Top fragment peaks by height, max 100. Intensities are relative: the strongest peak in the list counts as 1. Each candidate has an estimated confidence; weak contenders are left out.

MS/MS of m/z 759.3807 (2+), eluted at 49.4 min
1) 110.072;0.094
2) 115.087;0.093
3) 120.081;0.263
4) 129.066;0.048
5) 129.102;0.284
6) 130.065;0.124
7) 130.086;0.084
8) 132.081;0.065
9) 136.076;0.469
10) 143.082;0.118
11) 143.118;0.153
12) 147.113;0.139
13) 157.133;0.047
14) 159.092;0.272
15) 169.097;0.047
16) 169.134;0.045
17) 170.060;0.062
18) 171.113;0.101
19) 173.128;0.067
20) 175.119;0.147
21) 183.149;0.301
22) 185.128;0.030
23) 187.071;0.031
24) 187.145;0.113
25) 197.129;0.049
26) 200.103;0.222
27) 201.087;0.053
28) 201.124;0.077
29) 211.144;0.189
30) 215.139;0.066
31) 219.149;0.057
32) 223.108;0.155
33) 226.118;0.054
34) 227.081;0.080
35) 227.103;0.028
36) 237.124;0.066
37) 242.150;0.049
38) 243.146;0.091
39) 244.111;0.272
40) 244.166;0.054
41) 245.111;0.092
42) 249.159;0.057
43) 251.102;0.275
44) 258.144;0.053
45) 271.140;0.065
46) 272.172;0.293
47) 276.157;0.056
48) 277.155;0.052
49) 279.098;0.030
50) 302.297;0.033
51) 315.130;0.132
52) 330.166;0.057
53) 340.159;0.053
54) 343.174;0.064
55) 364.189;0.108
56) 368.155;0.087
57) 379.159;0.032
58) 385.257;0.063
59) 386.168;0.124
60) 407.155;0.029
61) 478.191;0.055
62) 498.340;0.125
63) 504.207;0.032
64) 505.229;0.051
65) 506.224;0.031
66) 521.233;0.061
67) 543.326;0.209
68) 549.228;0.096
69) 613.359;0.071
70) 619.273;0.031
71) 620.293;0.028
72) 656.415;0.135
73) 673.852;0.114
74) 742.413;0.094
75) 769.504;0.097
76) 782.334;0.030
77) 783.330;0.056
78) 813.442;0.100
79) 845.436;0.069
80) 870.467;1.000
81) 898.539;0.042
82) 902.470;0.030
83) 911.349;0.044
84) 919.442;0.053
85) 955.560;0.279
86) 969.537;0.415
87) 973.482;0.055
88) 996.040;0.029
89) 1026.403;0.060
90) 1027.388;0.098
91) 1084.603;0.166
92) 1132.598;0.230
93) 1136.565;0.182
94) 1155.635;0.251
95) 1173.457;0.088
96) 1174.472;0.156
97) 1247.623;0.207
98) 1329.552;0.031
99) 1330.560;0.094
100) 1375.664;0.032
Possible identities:
1. AAGADYVGAEDLIPR (confidence 0.99)
Modified residues: none
Theoretical neutral mass: 1516.7522 Da
Precursor mass error: -3.5 ppm
Intensity explained: 37%
Cleavages seen: 12 of 14
Neutral mass: 1516.747 Da
Peaks accounted for:
- 115.087: a(2)
- 136.076: immonium Y
- 143.082: b(2)
- 175.119: y(1)
- 200.103: b(3)
- 243.146: a(4)
- 271.140: b(4)
- 272.172: y(2)
- 315.130: internal-AGAD
- 368.155: b(5)-H2O
- 385.257: y(3)
- 386.168: b(5)
- 407.155: internal-GADY
- 498.340: y(4)
- 521.233: a(6)
- 549.228: b(6)
- 742.413: y(6)
- 813.442: y(7)
- 870.467: y(8)
- 969.537: y(9)
- 1132.598: y(10)
- 1247.623: y(11)

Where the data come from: The protease here was trypsin.